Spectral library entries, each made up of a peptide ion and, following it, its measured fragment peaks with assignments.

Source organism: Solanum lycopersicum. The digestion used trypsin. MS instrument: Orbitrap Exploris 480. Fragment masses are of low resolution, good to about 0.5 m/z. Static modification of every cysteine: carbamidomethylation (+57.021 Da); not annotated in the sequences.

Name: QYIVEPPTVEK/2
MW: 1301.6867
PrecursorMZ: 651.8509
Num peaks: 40
129.1 67 y(1)-H2O
136.0 63 imm. Y
147.0 67 y(1)
157.1 125
185.2 133
246.1 236
247.1 206
258.1 71 y(2)-H2O
264.1 281 a(2)
274.1 204 b(2)-H2O
292.1 136 b(2)
341.1 64
359.1 63
360.2 88
387.3 144 b(3)-H2O
388.3 126
389.1 78
395.3 83
405.2 93 b(3)
487.2 71 b(4)-NH3
488.2 79
524.3 107
538.2 64
542.3 100
573.3 143 y(5)
574.1 73
615.3 173 b(5)-H2O
616.3 77
633.4 92 b(5)
634.3 124
643.0 70 precursor-H2O²⁺
670.3 999 y(6)
671.3 189 y(6) isotope
781.4 186 y(7)-H2O
799.4 127 y(7)
800.4 69 y(7) isotope
859.5 69
898.5 154 y(8)
899.4 65 y(8) isotope
1011.6 195 y(9)
Match confidence: 0.99

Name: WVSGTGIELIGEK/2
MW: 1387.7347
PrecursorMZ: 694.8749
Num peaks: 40
130.2 206
159.0 364
170.1 130
173.1 94
186.1 210
187.1 167
199.1 172
213.1 227
233.1 150
234.1 132
241.1 427
258.1 999 a(2)
259.0 114
261.1 109
269.1 122 b(2)-NH3
286.1 150 b(2)
300.1 97
328.2 100
333.1 214 y(3)
338.2 190
391.2 95
413.3 122
446.2 256 y(4)
527.3 117
545.3 205
559.4 161 y(5)
640.3 150
644.4 122
658.4 135
676.5 107
677.5 112
688.3 152 y(6)
858.6 172 y(8)
949.4 134
1016.6 186 y(10)
1062.4 118
1085.5 140 y(11)-H2O or a(11)
1103.6 837 y(11)
1104.6 321 y(11) isotope
1161.6 99
Match confidence: 0.99

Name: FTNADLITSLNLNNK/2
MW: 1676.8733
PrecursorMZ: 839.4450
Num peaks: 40
176.0 186
186.0 224
221.1 186 a(2)
231.1 137 b(2)-H2O
261.2 248 y(2)
301.1 195
341.2 119
345.2 195 b(3)-H2O
363.2 218 b(3)
375.3 280 y(3)
397.2 122
402.2 155
406.3 124
414.3 127
416.3 120 b(4)-H2O
434.2 122 b(4)
488.3 348 y(4)
515.3 151
529.3 126
549.2 192 b(5)
550.1 138
602.4 380 y(5)
603.3 129 y(5) isotope
617.3 196
645.3 152 b(6)-NH3
662.3 161 b(6)
715.4 164 y(6) or y(13)²⁺
802.4 313 y(7)
803.4 154 y(7) isotope
821.1 168
822.5 295
903.5 999 y(8)
904.5 307 y(8) isotope
1016.6 602 y(9)
1017.6 189 y(9) isotope
1129.6 354 y(10)
1130.5 127 y(10) isotope
1244.7 320 y(11)
1245.7 119 y(11) isotope
1315.7 143 y(12)
Match confidence: 0.99